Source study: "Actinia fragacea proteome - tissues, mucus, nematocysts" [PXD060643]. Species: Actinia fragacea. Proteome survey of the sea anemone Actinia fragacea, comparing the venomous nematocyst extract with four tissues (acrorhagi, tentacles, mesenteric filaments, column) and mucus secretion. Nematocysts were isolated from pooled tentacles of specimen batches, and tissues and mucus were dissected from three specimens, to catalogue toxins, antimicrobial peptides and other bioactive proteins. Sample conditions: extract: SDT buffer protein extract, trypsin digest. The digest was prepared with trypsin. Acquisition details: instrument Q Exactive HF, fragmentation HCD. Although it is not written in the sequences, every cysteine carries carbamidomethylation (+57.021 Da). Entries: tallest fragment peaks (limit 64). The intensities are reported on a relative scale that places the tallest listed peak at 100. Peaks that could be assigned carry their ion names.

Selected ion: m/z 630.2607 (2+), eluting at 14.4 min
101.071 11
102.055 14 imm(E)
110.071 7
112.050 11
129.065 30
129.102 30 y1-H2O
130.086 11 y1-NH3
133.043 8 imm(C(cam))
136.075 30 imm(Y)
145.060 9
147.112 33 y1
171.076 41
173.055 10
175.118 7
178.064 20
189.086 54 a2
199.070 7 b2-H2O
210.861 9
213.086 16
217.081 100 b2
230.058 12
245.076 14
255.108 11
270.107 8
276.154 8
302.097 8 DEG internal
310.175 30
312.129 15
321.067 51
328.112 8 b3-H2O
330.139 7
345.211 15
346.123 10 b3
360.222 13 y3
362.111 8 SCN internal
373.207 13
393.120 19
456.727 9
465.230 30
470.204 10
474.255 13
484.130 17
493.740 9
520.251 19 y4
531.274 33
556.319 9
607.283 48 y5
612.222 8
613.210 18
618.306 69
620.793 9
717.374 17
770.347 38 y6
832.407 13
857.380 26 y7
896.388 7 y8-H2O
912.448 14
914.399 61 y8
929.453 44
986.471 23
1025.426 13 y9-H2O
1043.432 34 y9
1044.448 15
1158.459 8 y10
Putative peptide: TDEGSYSCNVK
Confidence: 0.99
Other possibilities: -
PTMs: only the fixed ones
Calculated monoisotopic mass: 1258.5136 Da
Cleavages seen: 9 of 10
Protein match: Hemicentin-1-like (LOC116287946, A0A6P8HD89)
Residues whose order the peaks leave open: N9-V10